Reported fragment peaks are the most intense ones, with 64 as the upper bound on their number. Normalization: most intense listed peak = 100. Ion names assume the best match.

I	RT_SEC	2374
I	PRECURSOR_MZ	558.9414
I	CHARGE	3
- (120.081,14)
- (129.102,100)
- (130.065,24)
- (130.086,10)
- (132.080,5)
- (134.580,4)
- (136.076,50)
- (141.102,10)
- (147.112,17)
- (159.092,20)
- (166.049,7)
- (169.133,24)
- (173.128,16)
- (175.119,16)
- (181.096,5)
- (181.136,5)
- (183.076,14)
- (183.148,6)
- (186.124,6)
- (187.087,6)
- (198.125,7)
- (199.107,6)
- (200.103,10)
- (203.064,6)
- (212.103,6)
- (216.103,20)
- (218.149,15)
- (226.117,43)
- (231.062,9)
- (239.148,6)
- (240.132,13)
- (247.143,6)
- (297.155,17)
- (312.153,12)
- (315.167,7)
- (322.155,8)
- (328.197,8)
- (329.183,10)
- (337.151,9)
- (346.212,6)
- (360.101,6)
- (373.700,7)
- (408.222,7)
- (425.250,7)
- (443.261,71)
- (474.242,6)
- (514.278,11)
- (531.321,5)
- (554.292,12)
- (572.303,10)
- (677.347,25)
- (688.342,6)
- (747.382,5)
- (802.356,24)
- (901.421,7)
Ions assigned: y1 +K (147.112) | y2 +A (218.149) | y3 +Q (346.212) | y4 +P (443.261) | y5 +E (572.303) | y7 +DD (802.356) | y8 +V (901.421) | b2 +AQ (200.103) | b3 +K (328.197) | b4 +W (514.278) | b5 +Y (677.347) | y1-18 (129.102) | y1-17 (130.086) | y3-17 (329.183) | y4-18 (425.250) | y5-18 (554.292) | b2-17 (183.076) | internal PQ-28 (198.125) | internal DD-28 (203.064) | internal PQ (226.117) | internal DD (231.062) | internal PQA (297.155) | internal PVD (312.153) | internal DDE (360.101) | immonium Y (136.076) | immonium W (159.092)
Candidate sequences:
#1 AQKWYPVDDEPQAK | 0.99
PTMs: none | Chemical formula: C76H111N19O24 | Error: -1.5 ppm | Explained intensity: 66% | Cleavages seen: 11 of 13 | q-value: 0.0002 | Source protein: 60S ribosomal protein L6-B (ALT_8142, A0AAN4TDR9)

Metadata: The sample: material: conidial surface peptides (trypsin shaving); medium: potato dextrose agar. The proteins were cleaved with trypsin. Mass spectrometer: Q Exactive HF.